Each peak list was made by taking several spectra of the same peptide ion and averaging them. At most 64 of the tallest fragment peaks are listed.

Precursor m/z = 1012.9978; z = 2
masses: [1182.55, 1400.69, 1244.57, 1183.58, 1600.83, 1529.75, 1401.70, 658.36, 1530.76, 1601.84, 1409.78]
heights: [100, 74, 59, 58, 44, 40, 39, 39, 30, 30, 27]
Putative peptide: GAGPAAAEGVDEAAAEAAELVR (tentative)
Assignments:
y6 658.36
y12 1244.57
y14 1400.69
y15 1529.75
y16 1600.83
y14 13C 1401.70
y15 13C 1530.76
y16 13C 1601.84

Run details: The sample analysed here came from Zea mays. The technique used to fragment the peptides was HCD. Fragment m/z values are accurate only to about 0.5.